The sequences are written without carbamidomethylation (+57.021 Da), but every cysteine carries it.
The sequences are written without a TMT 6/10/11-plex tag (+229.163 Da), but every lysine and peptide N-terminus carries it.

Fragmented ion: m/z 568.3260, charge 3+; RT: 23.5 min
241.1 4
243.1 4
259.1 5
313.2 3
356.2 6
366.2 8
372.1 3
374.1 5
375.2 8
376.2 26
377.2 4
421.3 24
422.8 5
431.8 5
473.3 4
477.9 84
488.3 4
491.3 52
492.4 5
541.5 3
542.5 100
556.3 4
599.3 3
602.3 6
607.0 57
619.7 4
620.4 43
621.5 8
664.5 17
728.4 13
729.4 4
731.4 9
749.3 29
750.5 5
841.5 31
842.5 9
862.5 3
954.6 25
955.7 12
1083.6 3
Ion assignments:
* 376.2 = y1 +K
* 491.3 = y2 +D
* 620.4 = y3 +E
* 749.3 = y4 +E
* 375.2 = y4++
* 862.5 = y5 +L
* 431.8 = y5++
* 488.3 = y6++ +L
* 599.3 = b3 +QQL
* 728.4 = b4 +E
* 841.5 = b5 +L
* 421.3 = b5++
* 954.6 = b6 +L
* 477.9 = b6++
* 1083.6 = b7 +E
* 542.5 = b7++
* 607.0 = b8++ +E
* 473.3 = y2-H2O
* 602.3 = y3-H2O
* 731.4 = y4-H2O
* 422.8 = y5-H2O++
* 664.5 = b9++ or y9-H2O++
* 377.2 = y1 isotope
* 492.4 = y2 isotope
* 621.5 = y3 isotope
* 729.4 = b4 isotope
* 750.5 = y4 isotope
* 842.5 = b5 isotope
* 955.7 = b6 isotope
Top candidate: QQLELLEEDK 99%
Elemental formula: C69[13C]8H129N15[15N]2O25 | Precursor error: +0.4 ppm | Bonds covered: 7 of 9 | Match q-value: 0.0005 | From protein: Shootin-1 (SHTN1, A0MZ66) | Protein positions: 308-317 | Measured neutral mass: 1701.956 Da | Residues whose order the peaks leave open: Q1-L3

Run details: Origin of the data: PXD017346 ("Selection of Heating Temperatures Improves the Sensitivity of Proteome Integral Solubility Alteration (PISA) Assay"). The sample was obtained from Homo sapiens. Conditions of this sample: material: cell line lysate. Proteins were subjected to digestion with trypsin. The mass spectrometer used was Orbitrap Fusion, with CID as the fragmentation method. The fragment scans are low resolution (about ±0.5 m/z).